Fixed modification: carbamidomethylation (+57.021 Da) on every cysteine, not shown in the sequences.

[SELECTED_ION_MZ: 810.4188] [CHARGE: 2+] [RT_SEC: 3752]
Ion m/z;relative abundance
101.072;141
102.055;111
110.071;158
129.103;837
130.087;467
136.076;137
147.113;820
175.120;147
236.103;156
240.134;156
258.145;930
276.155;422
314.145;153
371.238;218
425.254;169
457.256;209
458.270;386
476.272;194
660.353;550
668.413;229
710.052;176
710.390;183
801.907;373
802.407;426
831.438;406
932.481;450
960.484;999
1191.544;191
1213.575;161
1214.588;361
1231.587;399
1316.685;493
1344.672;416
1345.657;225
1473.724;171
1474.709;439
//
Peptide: RITSPLM(diox)EPSSIEK, high
Modifications: dioxidation on M7 | Molecular formula: C68H118N18O25S | Calculated mass: 1618.8236 Da | Intensity explained: 79% | Cleavages seen: 9 of 13 | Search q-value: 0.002 | Measured neutral mass: 1618.823 Da
Explained peaks:
  147.113 y1
  276.155 y2
  476.272 y4
  660.353 y6
  371.238 b3
  458.270 b4
  668.413 b6
  831.438 b7
  960.484 b8
  1231.587 b11
  1344.672 b12
  1473.724 b13
  129.103 y1-H2O
  130.087 y1-NH3
  258.145 y2-H2O
  1213.575 b11-H2O
  1214.588 b11-NH3
  932.481 a8
  1316.685 a12
  801.907 prec-NH3 2+
  102.055 immonium E
  802.407 prec-NH3 2+ 13C

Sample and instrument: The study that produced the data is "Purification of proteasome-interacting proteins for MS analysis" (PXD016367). The specimen is from Homo sapiens. Sample details: strain: HCT116; material: cells; genotype: PSMD6-EGFP-3xFLAG knock-in (homozygous); treatment: formaldehyde cross-linking 0.2%; extract: anti-FLAG pull-down, FLAG peptide elution. The protease here was trypsin. Acquired on Q Exactive with HCD.